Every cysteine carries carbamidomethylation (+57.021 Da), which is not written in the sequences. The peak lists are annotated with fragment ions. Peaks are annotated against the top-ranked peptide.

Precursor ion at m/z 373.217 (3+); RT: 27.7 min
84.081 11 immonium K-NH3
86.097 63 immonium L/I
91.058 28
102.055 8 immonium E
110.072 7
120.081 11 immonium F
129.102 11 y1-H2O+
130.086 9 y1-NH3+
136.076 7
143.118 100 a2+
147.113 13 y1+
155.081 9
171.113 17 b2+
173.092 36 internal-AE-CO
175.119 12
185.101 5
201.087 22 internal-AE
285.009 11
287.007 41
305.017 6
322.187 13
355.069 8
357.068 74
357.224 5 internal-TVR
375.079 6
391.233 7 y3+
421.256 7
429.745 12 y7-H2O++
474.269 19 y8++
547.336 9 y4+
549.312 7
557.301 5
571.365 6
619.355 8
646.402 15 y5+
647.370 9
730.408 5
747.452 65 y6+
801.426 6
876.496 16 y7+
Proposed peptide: GLAETVRPFK (99%)
PTMs: none; Monoisotopic mass: 1116.6291 Da; Share of listed intensity explained: 62%; Backbone bonds with an ion: 7 of 9; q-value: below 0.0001; From protein: MHD domain-containing protein (SMACR_06176, A0A8S8ZWR9); Protein positions: 545-554; Taxon: Sordaria macrospora; Measured neutral mass: 1116.629 Da; Order not fixed by the main ion series: G1-L2, P8-F9

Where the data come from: Material from Sordaria macrospora was analysed. Sample details: strain: R19027 (wild type); genotype: wild type; genome: PRJNA391581; material: mycelium; time: 7 days; medium: BMM liquid medium; method: trypsin digestion, pH 8. Cleavage enzyme: trypsin.